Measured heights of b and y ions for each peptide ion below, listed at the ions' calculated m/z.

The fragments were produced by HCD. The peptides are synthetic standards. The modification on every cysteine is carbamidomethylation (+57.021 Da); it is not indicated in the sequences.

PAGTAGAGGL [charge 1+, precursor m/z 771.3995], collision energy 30
169.097 = 10 [b2]
189.123 = 4 [y2]
226.119 = 24 [b3]
246.145 = 9 [y3]
317.182 = 13 [y4]
327.166 = 44 [b4]
374.203 = 22 [y5]
398.203 = 77 [b5]
445.241 = 45 [y6]
455.225 = 27 [b6]
526.262 = 100 [b7]
546.288 = 15 [y7]
583.283 = 25 [b8]
603.310 = 47 [y8]
640.305 = 27 [b9]
674.347 = 21 [y9]

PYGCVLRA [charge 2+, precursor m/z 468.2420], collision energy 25
246.156 = 3 [y2]
261.123 = 22 [b2]
318.145 = 5 [b3]
359.240 = 4 [y3]
419.716 = 5 [y7++]
423.718 = 6 [b7++]
458.309 = 6 [y4]
478.175 = 3 [b4]
577.244 = 2 [b5]
618.339 = 8 [y5]
675.361 = 100 [y6]
838.424 = 55 [y7]

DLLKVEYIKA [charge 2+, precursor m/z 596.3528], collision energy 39
218.150 = 92 [y2]
229.118 = 100 [b2]
331.234 = 9 [y3]
342.202 = 21 [b3]
425.755 = 4 [y7++]
470.297 = 17 [b4]
482.297 = 2 [y8++]
494.297 = 9 [y4]
569.366 = 23 [b5]
623.340 = 9 [y5]
698.408 = 33 [b6]
722.408 = 13 [y6]
850.503 = 13 [y7]
861.472 = 17 [b7]
963.587 = 4 [y8]
974.556 = 4 [b8]

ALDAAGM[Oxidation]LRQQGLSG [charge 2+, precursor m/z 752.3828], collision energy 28
163.071 = 35 [y2]
185.128 = 36 [b2]
300.155 = 100 [b3]
371.193 = 52 [b4]
442.230 = 27 [b5]
499.251 = 10 [b6]
614.809 = 59 [b12++]
646.286 = 17 [b7]
671.351 = 22 [b13++]
714.867 = 17 [b14++]
745.395 = 45 [y7]
858.479 = 23 [y8]
915.472 = 25 [b9]
1005.515 = 20 [y9]
1043.530 = 18 [b10]
1062.536 = 75 [y10]
1133.573 = 65 [y11]
1171.589 = 23 [b11]
1204.610 = 28 [y12]
1228.610 = 18 [b12]
1319.637 = 32 [y13]
1341.694 = 11 [b13]

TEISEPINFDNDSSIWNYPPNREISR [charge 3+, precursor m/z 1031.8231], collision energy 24
231.098 = 39 [b2]
344.182 = 14 [b3]
431.214 = 6 [b4]
484.767 = 4 [y8++]
560.256 = 9 [b5]
623.320 = 1 [y10++]
716.360 = 3 [y11++]
770.393 = 2 [b7]
859.934 = 6 [y14++]
917.448 = 2 [y15++]
974.469 = 7 [y16++]
1031.504 = 10 [b9]
1031.983 = 31 [y17++]
1105.517 = 9 [y18++]
1162.538 = 16 [y19++]
1219.080 = 3 [y20++]
1260.574 = 1 [b11]
1267.607 = 100 [y21++]
1332.128 = 7 [y22++]
1375.644 = 26 [y23++]
1432.186 = 8 [y24++]

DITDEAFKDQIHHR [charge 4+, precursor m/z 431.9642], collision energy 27
175.119 = 13 [y1]
225.122 = 6 [y3++]
229.118 = 14 [b2]
281.664 = 2 [y4++]
312.178 = 14 [y2]
330.166 = 2 [b3]
345.693 = 3 [y5++]
384.540 = 5 [y9+++]
403.207 = 6 [y6++]
427.555 = 13 [y10+++]
449.237 = 18 [y3]
465.897 = 21 [y11+++]
467.254 = 18 [y7++]
499.580 = 100 [y12+++]
537.274 = 2 [y13+++]
540.789 = 28 [y8++]
562.321 = 4 [y4]
576.307 = 44 [y9++]
640.828 = 53 [y10++]
690.379 = 6 [y5]
698.342 = 30 [y11++]
748.866 = 1 [y12++]
805.406 = 9 [y6]
933.501 = 3 [y7]

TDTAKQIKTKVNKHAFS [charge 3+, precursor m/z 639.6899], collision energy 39
106.050 = 9 [y1]
217.082 = 100 [b2]
253.118 = 29 [y2]
318.130 = 30 [b3]
389.167 = 8 [b4]
443.753 = 4 [b8++]
461.214 = 23 [y4]
494.277 = 4 [b9++]
517.262 = 4 [b5]
580.333 = 4 [y10++]
645.320 = 30 [b6]
700.904 = 6 [y12++]
703.352 = 13 [y6]
728.928 = 4 [b13++]
758.404 = 14 [b7]
764.952 = 9 [y13++]
800.470 = 6 [y14++]
802.421 = 12 [y7]
850.994 = 7 [y15++]
886.499 = 4 [b8]
930.516 = 10 [y8]
1031.563 = 14 [y9]
1159.658 = 8 [y10]

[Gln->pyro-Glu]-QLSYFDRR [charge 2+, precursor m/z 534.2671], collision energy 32
175.119 = 100 [y1]
225.123 = 7 [b2]
297.161 = 32 [y4++]
312.155 = 32 [b3]
331.220 = 98 [y2]
378.693 = 23 [y5++]
422.209 = 32 [y6++]
446.247 = 61 [y3]
475.219 = 45 [b4]
478.751 = 2 [y7++]
593.315 = 11 [y4]
622.287 = 9 [b5]
893.415 = 25 [b7]

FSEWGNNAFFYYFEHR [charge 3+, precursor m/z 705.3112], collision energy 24
175.119 = 1 [y1]
235.108 = 22 [b2]
312.178 = 6 [y2]
364.150 = 13 [b3]
441.220 = 2 [y3]
457.711 = 5 [y6++]
531.246 = 7 [y7++]
550.230 = 5 [b4]
588.289 = 13 [y4]
604.780 = 10 [y8++]
640.298 = 5 [y9++]
697.320 = 10 [y10++]
751.352 = 16 [y5]
754.341 = 12 [y11++]
782.852 = 100 [y12++]
875.892 = 100 [y13++]
914.416 = 16 [y6]
940.413 = 50 [y14++]
983.929 = 44 [y15++]
1061.484 = 14 [y7]
1200.511 = 2 [b10]
1208.552 = 11 [y8]
1279.589 = 2 [y9]

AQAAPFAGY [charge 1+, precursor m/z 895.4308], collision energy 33
182.081 = 8 [y1]
200.103 = 31 [b2]
239.103 = 10 [y2]
271.140 = 72 [b3]
310.140 = 12 [y3]
342.177 = 16 [b4]
439.230 = 2 [b5]
457.208 = 13 [y4]
554.261 = 100 [y5]
586.298 = 11 [b6]
625.298 = 10 [y6]
657.336 = 5 [b7]
696.335 = 1 [y7]

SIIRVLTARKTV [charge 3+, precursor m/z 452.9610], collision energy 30
118.086 = 3 [y1]
201.123 = 9 [b2]
219.134 = 2 [y2]
235.658 = 3 [b4++]
285.192 = 2 [b5++]
338.211 = 2 [y6++]
394.753 = 1 [y7++]
470.309 = 5 [b4]
503.330 = 1 [y4]
505.827 = 2 [b9++]
522.338 = 6 [y9++]
569.377 = 10 [b5]
569.875 = 21 [b10++]
574.367 = 6 [y5]
578.880 = 100 [y10++]
620.398 = 5 [b11++]
635.422 = 9 [y11++]
675.415 = 14 [y6]
682.461 = 2 [b6]
788.499 = 2 [y7]